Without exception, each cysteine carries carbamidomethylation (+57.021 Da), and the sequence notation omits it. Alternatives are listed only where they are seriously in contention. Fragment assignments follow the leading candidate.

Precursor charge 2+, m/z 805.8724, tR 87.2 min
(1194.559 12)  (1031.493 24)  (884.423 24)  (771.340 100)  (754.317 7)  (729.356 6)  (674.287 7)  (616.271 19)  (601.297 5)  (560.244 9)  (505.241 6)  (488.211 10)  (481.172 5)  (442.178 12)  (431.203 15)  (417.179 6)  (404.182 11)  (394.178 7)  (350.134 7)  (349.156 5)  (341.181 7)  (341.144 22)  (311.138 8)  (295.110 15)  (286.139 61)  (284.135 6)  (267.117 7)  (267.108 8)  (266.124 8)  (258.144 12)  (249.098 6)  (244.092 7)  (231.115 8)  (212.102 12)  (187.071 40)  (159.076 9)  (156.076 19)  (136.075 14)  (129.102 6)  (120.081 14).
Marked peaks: 156.076 y1 +H, 284.135 y2 +Q, 431.203 y3 +F, 560.244 y4 +E, 674.287 y5 +N, 771.340 y6 +P, 884.423 y7 +L, 1031.493 y8 +F, 1194.559 y9 +Y, 187.071 b2 +GE, 286.139 b3 +V, 417.179 b4 +M, 266.124 y2-H2O, 267.108 y2-NH3, 754.317 y6-NH3, 159.076 a2, 258.144 a3, 212.102 internal PN, 231.115 internal VM, 244.092 internal NE, 267.117 internal MY-CO, 295.110 internal MY, 311.138 internal YF, 341.144 internal PNE, 394.178 internal VMY, 442.178 internal MYF, 488.211 internal PNEF, 616.271 internal PNEFQ, 120.081 imm F, 136.075 imm Y
Peptide candidates:
* GEVMYFLPNEFQH	very strong, 99%
PTMs: none
Elemental formula: C75H103N17O21S
Precursor error: +4.2 ppm
Intensity explained: 89%
Cleavages seen: 11 of 12
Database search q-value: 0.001
Species: Saccharomyces cerevisiae
Measured neutral mass: 1609.730 Da
Peptide ends: one end was not made by the enzyme

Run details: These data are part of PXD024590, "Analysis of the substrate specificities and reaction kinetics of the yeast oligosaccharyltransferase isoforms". The sample originates from Saccharomyces cerevisiae. Experimental condition: strain: BY4742 derivative; material: purified oligosaccharyltransferase complex; genotype: OST3 complex only (ost6 deletion, OST3 overexpression, OST4-1D4 tag); extract: tryptic peptides, EndoH deglycosylated. Protease: trypsin. The spectra come from Q Exactive, and fragmentation was by HCD.